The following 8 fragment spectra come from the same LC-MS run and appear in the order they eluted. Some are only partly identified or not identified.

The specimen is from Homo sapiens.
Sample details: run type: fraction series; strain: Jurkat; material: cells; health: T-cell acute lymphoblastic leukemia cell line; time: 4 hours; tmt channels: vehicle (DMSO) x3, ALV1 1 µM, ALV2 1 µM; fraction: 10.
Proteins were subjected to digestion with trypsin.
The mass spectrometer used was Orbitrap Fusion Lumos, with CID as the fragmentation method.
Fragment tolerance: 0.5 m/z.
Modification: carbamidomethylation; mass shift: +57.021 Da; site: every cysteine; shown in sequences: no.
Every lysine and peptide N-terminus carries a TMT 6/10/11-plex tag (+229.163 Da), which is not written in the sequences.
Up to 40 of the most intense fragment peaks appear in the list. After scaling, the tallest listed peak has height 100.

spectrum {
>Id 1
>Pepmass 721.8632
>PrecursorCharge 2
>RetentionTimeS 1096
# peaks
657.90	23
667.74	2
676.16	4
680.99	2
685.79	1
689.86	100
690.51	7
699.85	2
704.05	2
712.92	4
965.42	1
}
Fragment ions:
676.16 → y6-H2O
712.92 → prec-H2O^2+
Putative peptide: M(ox)TPSSM(ox)LTTGR
Estimated probability: 60%
Runners-up: something else (40%)

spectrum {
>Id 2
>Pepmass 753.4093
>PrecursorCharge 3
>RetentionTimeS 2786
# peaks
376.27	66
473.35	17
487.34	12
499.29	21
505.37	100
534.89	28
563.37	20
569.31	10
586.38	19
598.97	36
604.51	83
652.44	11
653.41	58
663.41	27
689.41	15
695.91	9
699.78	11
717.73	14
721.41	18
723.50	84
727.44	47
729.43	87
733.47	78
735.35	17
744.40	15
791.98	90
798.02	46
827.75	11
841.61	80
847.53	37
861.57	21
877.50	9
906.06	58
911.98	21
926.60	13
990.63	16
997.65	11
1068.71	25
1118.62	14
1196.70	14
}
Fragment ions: -
Putative peptide: no peptide assigned

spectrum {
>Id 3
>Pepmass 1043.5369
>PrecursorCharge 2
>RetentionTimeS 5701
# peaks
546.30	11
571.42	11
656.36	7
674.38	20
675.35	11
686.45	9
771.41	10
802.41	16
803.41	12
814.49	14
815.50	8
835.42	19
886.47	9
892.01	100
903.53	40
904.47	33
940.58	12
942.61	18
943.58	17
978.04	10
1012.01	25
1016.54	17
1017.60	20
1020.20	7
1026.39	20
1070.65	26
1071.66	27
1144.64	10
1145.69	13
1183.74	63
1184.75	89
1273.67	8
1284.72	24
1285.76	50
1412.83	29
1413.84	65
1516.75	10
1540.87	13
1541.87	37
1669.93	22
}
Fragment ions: -
Putative peptide: no peptide assigned

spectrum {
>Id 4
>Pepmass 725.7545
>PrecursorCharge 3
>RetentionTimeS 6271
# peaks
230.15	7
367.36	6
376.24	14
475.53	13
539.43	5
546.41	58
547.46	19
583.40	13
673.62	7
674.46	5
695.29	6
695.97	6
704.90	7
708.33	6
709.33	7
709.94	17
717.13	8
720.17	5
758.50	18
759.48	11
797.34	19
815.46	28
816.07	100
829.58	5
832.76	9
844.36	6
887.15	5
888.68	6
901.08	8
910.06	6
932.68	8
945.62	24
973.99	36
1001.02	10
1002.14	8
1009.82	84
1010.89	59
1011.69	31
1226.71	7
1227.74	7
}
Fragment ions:
376.24 → y1
475.53 → b7^2+
546.41 → y3
547.46 → y3 iso1
583.40 → b4
709.33 → b12^2+
758.50 → y5
759.48 → y5 iso1
797.34 → y13^2+
815.46 → b14^2+
829.58 → y6
832.76 → y14^2+
932.68 → b7-NH3
1226.71 → y10
Putative peptide: GPQAPLRPGGWAPDGLK
Estimated probability: 95%
Formula: C94[13C]8H161N25[15N]2O25
Species: Homo sapiens

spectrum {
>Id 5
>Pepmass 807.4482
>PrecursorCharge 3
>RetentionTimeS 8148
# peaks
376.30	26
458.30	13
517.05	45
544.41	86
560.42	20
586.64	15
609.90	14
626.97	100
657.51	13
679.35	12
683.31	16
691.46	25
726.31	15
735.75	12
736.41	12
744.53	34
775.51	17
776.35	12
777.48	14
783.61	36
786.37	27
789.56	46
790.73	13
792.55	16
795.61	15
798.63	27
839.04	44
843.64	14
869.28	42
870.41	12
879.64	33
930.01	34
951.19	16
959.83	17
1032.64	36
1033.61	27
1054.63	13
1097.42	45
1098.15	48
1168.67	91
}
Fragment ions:
376.30 → y1
458.30 → b2
544.41 → y3
626.97 → y10^2+
657.51 → y4
683.31 → y11^2+
744.53 → y5
789.56 → b12^2+
839.04 → b13^2+
843.64 → y6
930.01 → b15-H2O^2+
1168.67 → b8
Putative peptide: DLPPCQDLPPSQVSLPAK
Estimated probability: 90%
Formula: C102[13C]8H180N24[15N]2O32S
Species: Homo sapiens

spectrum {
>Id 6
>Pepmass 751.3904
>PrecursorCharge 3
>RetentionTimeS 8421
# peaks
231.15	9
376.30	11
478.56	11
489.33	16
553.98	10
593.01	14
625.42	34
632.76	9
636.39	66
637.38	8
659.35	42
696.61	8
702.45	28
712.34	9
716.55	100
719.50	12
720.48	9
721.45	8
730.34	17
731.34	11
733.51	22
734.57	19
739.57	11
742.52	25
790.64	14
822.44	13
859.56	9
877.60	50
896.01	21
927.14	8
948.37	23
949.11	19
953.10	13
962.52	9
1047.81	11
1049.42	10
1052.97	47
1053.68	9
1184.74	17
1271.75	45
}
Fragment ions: -
Putative peptide: not identified

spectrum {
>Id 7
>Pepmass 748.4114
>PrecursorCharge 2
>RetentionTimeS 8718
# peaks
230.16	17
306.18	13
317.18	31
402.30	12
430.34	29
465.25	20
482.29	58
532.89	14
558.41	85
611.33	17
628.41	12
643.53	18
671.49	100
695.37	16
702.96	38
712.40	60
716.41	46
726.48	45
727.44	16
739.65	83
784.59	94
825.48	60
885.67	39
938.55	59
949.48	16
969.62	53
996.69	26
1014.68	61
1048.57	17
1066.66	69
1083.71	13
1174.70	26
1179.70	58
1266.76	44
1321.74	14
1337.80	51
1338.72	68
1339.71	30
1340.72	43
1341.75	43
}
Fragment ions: -
Putative peptide: not identified

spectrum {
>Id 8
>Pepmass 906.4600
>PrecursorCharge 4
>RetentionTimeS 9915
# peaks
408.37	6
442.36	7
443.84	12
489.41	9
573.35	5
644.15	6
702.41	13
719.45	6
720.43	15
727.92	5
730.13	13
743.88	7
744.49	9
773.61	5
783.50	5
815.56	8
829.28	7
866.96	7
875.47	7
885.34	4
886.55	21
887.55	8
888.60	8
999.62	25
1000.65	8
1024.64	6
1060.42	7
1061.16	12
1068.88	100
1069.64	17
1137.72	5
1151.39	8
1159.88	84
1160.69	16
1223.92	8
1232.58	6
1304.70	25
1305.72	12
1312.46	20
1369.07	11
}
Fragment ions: -
Putative peptide: no reliable match